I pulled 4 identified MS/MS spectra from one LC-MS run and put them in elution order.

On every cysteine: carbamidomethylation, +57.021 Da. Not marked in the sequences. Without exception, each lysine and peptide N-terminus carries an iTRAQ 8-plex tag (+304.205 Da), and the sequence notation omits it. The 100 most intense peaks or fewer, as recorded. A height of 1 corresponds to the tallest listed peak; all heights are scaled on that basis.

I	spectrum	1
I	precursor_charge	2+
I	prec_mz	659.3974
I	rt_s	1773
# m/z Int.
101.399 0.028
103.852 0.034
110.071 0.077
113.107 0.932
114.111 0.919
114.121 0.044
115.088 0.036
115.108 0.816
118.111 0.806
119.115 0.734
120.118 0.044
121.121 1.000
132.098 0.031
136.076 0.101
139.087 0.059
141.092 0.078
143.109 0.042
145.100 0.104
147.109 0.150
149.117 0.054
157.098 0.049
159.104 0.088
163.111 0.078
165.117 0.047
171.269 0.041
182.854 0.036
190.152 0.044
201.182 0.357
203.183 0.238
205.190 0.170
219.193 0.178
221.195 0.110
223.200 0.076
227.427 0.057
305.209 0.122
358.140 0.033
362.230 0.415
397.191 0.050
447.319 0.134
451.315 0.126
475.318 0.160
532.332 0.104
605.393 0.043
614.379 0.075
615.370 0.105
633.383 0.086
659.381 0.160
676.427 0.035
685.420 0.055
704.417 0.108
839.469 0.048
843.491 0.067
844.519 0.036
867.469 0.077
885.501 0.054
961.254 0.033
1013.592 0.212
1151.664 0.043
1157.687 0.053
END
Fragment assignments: 451.32: y1; 614.38: y2; 685.42: y3; 843.49: y5; 362.23: b1; 475.32: b2; 532.33: b3; 633.38: b4; 704.42: b5; 867.47: b6; 615.37: b4-H2O; 447.32: a2; 605.39: a4; 676.43: a5; 136.08: Y immonium; 305.21: whole tag; 113.11: reporter; 114.11: reporter; 114.12: reporter; 115.11: reporter; 118.11: reporter; 119.12: reporter; 120.12: reporter; 121.12: reporter
What it could be:
1) GIGTAYK | 99%
Chemical formula: C46[13C]14H100N14[15N]2O16
Monoisotopic mass: 1316.7914 Da
Backbone bonds with an ion: 6 of 6
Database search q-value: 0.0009

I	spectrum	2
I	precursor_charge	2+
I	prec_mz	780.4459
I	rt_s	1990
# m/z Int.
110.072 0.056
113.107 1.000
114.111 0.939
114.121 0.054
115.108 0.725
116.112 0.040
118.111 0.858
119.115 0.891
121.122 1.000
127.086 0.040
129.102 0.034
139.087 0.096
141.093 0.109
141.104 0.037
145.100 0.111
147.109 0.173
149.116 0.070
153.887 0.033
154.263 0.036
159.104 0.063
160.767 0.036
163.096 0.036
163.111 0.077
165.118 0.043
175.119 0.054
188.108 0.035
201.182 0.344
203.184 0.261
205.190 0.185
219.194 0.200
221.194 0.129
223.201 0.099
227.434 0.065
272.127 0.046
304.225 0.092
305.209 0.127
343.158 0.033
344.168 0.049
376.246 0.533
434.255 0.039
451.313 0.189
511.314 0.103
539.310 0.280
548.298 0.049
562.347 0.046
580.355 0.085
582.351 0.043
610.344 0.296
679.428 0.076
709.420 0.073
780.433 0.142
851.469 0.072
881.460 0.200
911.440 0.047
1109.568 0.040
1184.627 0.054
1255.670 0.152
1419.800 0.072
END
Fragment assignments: 451.31: y1; 580.36: y2; 679.43: y3; 851.47: y5; 1184.63: y8; 376.25: b1; 539.31: b2; 610.34: b3; 881.46: b6; 1109.57: b8; 562.35: y2-H2O; 511.31: a2; 582.35: a3; 343.16: int. AVGD; 305.21: whole tag; 113.11: reporter; 114.11: reporter; 114.12: reporter; 115.11: reporter; 116.11: reporter; 118.11: reporter; 119.12: reporter; 121.12: reporter
What it could be:
1) AYAVGDVEK | 99%
Chemical formula: C56[13C]14H114N16[15N]2O21
Monoisotopic mass: 1558.8816 Da
Backbone bonds with an ion: 7 of 8
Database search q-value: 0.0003

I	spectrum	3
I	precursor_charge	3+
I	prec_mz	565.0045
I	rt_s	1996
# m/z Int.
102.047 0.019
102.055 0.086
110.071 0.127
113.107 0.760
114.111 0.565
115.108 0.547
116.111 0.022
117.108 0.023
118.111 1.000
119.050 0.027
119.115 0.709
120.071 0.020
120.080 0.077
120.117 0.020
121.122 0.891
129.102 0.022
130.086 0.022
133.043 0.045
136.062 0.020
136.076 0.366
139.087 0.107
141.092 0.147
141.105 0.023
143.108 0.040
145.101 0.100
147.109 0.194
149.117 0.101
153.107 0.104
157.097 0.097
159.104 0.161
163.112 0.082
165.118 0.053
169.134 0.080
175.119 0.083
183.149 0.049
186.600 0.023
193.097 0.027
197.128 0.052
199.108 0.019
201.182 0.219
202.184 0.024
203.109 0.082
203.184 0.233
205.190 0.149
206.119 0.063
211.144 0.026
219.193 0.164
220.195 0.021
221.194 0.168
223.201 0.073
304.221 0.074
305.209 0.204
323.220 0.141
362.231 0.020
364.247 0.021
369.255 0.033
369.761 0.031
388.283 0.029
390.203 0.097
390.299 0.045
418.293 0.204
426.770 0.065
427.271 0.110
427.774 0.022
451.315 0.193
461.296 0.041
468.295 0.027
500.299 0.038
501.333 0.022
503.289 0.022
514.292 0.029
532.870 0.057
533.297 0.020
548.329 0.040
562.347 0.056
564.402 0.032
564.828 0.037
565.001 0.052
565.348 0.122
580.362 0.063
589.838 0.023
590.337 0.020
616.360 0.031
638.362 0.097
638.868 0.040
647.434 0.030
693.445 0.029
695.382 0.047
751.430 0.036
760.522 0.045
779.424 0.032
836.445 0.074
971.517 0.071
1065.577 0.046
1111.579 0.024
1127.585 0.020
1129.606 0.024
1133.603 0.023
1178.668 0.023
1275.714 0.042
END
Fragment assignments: 175.12: y1; 1065.58: y6; 533.30: y6 2+; 1178.67: y7; 589.84: y7 2+; 1275.71: y8; 638.36: y8 2+; 418.29: b1; 751.43: b8-NH3 2+; 390.30: a1; 102.06: E immonium; 305.21: whole tag; 113.11: reporter; 114.11: reporter; 115.11: reporter; 116.11: reporter; 117.11: reporter; 118.11: reporter; 119.12: reporter; 120.12: reporter; 121.12: reporter; 590.34: y7 2+ isotope; 638.87: y8 2+ isotope
What it could be:
1) LPLAEEEKR | 90%
Chemical formula: C61[13C]14H129N19[15N]2O22
Monoisotopic mass: 1692.0031 Da
Backbone bonds with an ion: 4 of 8
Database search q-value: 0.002

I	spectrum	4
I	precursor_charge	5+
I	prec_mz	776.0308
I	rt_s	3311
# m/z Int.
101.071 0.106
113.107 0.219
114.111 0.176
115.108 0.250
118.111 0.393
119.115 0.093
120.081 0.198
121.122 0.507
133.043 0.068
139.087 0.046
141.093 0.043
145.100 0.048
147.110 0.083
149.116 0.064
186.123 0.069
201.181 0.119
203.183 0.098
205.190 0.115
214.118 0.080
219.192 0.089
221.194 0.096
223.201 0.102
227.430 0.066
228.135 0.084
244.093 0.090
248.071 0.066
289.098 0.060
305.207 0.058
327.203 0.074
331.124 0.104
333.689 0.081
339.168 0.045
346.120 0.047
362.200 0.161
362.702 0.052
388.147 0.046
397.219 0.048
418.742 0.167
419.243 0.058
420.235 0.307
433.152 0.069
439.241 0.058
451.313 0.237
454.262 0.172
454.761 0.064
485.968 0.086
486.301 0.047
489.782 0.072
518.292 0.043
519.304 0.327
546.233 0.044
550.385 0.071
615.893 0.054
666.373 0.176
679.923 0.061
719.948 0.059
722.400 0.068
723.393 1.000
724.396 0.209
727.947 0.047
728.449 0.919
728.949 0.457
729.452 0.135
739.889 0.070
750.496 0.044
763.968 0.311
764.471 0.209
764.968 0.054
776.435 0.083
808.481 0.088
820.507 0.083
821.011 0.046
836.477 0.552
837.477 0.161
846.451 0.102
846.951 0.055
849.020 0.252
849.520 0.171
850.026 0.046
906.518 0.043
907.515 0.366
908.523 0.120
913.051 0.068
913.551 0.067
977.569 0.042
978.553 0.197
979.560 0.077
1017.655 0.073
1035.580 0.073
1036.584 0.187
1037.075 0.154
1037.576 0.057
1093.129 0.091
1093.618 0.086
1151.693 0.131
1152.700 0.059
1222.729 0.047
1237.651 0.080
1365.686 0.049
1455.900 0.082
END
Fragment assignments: 451.31: y1; 550.39: y2; 750.50: y4; 1017.66: y7; 615.89: y9 2+; 679.92: y10 2+; 1455.90: y11; 728.45: y11 2+; 485.97: y11 3+; 763.97: y12 2+; 820.51: y13 2+; 849.02: y14 2+; 913.05: y15 2+; 1036.58: y17 2+; 1093.13: y18 2+; 420.24: b1; 519.30: b2; 666.37: b3; 723.39: b4; 836.48: b5; 907.52: b6; 978.55: b7; 1035.58: b8; 1237.65: b10; 1365.69: b11; 808.48: a5; 186.12: int. NV-CO; 214.12: int. NV; 228.14: int. LN; 244.09: int. DQ; 248.07: int. SC; 327.20: int. LNV; 331.12: int. SDQ; 388.15: int. GSDQ; 439.24: int. PQGR; 101.07: Q immonium; 133.04: C(cam) immonium; 113.11: reporter; 114.11: reporter; 115.11: reporter; 118.11: reporter; 119.12: reporter; 121.12: reporter; 486.30: y11 3+ isotope; 724.40: b4 isotope; 728.95: y11 2+ isotope; 729.45: y11 2+ 2nd isotope; 764.47: y12 2+ isotope; 764.97: y12 2+ 2nd isotope; 821.01: y13 2+ isotope; 837.48: b5 isotope; 849.52: y14 2+ isotope; 850.03: y14 2+ 2nd isotope; 908.52: b6 isotope; 913.55: y15 2+ isotope; 979.56: b7 isotope
What it could be:
1) DVFGLAAGSDQLNVISCQGLAPQGRPGISLVK | 99%
Chemical formula: C156[13C]14H283N47[15N]2O51S
Monoisotopic mass: 3875.1189 Da
Backbone bonds with an ion: 23 of 31
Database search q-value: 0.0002

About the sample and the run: This sample is of Capra hircus origin. The proteins were cleaved with trypsin. The measurements were made on Q Exactive HF.